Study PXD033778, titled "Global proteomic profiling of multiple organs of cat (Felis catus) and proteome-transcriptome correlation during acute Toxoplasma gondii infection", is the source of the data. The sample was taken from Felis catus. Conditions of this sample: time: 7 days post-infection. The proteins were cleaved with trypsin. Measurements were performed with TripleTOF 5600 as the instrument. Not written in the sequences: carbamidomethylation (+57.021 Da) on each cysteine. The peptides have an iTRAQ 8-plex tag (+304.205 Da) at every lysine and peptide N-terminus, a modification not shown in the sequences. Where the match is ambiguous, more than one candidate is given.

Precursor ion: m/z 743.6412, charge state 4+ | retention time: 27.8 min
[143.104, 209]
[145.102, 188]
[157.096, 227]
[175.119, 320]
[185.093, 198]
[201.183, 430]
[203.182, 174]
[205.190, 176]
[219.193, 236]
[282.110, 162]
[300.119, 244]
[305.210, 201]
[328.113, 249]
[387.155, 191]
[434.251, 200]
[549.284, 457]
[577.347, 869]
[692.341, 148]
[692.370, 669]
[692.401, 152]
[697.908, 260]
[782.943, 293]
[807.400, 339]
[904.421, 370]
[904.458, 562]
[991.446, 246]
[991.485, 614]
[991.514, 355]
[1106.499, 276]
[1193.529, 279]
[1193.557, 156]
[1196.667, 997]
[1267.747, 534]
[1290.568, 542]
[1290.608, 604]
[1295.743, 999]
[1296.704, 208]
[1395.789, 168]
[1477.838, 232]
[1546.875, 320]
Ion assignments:
y1 175.119
y5 577.347
y6 692.370
y7 807.400
y8 904.458
y9 991.485
y10 1106.499
y11 1193.557
y12 1290.608
b1 434.251
b2 549.284
b6 1196.667
b7 1295.743
b8(2+) 697.908
b9-H2O 1477.838
b10-H2O(2+) 782.943
a7 1267.747
internal GV 157.096
internal PS 185.093
internal PSD-H2O 282.110
internal PSD 300.119
internal PDD 328.113
whole tag 305.210
Sequences that fit:
  EDKGTGVVTSVPSDSPDDFAALR (confidence 0.99)
Share of listed intensity explained: 69%
Bonds covered: 14 of 22
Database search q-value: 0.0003
From protein: leucine--tRNA ligase (LARS1, A0ABI7Y1U2)
Location: 382-404